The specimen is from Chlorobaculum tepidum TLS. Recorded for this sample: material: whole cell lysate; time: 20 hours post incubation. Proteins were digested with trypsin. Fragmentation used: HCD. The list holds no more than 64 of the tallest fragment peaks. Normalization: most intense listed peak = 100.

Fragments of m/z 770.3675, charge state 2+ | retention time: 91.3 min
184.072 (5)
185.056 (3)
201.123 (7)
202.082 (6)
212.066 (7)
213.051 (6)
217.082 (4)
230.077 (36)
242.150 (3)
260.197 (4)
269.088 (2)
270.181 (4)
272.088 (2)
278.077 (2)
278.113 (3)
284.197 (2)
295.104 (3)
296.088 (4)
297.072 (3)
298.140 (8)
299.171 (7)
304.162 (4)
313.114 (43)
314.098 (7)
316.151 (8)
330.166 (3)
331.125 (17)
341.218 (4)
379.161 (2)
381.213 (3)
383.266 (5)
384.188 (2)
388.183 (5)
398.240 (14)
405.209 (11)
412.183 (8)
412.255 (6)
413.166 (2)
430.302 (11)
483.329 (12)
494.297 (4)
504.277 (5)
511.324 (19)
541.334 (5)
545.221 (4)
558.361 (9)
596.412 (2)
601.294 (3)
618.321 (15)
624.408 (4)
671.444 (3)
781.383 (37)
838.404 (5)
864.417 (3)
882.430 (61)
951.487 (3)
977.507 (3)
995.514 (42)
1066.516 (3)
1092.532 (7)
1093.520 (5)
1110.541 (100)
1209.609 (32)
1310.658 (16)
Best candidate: NDTVDLTYNVTER
Chance of being right: 0.99
Molecular formula: C64H102N18O26
Explained intensity: 76%
Bond coverage: 10 of 12
Protein: Outer membrane protein assembly factor BamA (CT0266, Q8KFQ6)
Organism: Chlorobaculum tepidum
Precursor neutral mass: 1538.720 Da
Peak annotations:
TV internal	201.123
a2	202.082
b2-H2O	212.066
b2-NH3	213.051
DT internal	217.082
b2	230.077
YN internal	278.113
DTV-H2O internal	298.140
y2	304.162
b3-H2O	313.114
b3-NH3	314.098
DTV internal	316.151
DLT internal	330.166
b3	331.125
TYN internal	379.161
y3-NH3	388.183
y3	405.209
b4-H2O	412.183
b4-NH3	413.166
y4	504.277
b5	545.221
y5-NH3	601.294
y5	618.321
y6	781.383
y7-H2O	864.417
y7	882.430
y8-H2O	977.507
y8	995.514
y9-H2O	1092.532
y9-NH3	1093.520
y9	1110.541
y10	1209.609
y11	1310.658